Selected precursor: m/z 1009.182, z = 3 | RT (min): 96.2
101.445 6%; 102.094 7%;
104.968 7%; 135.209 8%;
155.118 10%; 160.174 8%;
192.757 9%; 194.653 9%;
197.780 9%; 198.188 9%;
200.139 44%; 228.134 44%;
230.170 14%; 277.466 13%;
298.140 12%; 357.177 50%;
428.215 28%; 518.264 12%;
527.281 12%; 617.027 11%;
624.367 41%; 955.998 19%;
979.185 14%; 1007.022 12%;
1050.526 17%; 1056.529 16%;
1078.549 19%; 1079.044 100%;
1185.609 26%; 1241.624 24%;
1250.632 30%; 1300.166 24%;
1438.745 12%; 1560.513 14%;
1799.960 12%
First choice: NLEAVETLGSTSTIC(cam)SDK(tmt)TGTLTQNR
Assignment confidence: probable
Modified residues: carbamidomethylation on C15 and a TMT 6/10/11-plex tag on K18 | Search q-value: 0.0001 | Measured neutral mass: 3024.524 Da
Fragment matches: a2 (200.14) | b2 (228.13) | cleaved tag (230.17) | b3 (357.18) | b4 (428.22) | y4 (518.26) | b5 (527.28) | y9^2+ (624.37) | y15^2+ (956.00) | y18^2+ (1078.55) | y20^2+ (1185.61) | y21-NH3^2+ (1241.62)

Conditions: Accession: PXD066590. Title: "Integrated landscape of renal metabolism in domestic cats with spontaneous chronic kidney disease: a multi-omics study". The sample material stems from Felis catus. Sample details: material: kidney medulla. Digested with trypsin. The mass spectrometer was Orbitrap Fusion Lumos.